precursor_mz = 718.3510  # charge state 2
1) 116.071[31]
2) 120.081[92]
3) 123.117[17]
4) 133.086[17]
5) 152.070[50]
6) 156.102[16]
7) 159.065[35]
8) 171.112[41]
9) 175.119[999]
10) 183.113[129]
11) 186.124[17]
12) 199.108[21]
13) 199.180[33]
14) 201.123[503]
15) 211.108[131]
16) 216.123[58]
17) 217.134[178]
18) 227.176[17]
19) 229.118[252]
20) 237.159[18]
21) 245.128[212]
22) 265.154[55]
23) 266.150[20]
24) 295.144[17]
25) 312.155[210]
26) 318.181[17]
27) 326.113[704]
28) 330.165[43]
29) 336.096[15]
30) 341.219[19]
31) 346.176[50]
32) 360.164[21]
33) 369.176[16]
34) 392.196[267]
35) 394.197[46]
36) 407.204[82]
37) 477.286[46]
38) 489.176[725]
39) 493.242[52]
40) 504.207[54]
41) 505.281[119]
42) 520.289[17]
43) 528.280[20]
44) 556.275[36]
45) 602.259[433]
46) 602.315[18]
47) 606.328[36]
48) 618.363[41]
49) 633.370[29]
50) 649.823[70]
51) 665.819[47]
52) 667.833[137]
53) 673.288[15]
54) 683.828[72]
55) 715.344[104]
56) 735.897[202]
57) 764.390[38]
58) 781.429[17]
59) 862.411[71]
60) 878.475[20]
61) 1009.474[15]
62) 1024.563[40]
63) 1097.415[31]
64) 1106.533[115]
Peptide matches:
#1 EVTPFFIIYC[+47.9847]R (0.90)
Modified residues: trioxidation on C10 | Chemical formula: C67H98N14O19S | Precursor mass error: +1.5 ppm | Cleavages seen: 9 of 10 | Protein match: Desmoglein-1 (DSG1, Q02413) | Taxon: Homo sapiens
Peak assignments: 120.08 immonium F, 171.11 int(TP-28), 175.12 y1, 199.11 int(TP), 199.18 int(II-28), 201.12 a2, 211.11 b2-18, 217.13 int(PF-28), 227.18 int(II), 229.12 b2, 245.13 int(PF), 295.14 int(FF), 312.16 b3-18, 326.11 y2, 330.17 b3, 346.18 int(TPF), 392.20 int(PFF), 489.18 y3, 493.24 int(TPFF), 505.28 int(PFFI), 556.28 b5-18, 602.26 y4, 618.36 int(PFFII), 715.34 y5, 781.43 int(PFFIIY), 862.41 y6, 1009.47 y7, 1106.53 y8

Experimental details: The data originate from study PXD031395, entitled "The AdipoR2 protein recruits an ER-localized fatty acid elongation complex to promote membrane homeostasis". Species listed for the study: Caenorhabditis elegans and Homo sapiens. Recorded for this sample: strain: HEK293; material: cells; genotype: HA::AdipoR2 stable expression; extract: anti-HA immunoprecipitate; method: Q Exactive HF, HCD. Proteolysis was carried out with trypsin. Fragmentation was done with HCD.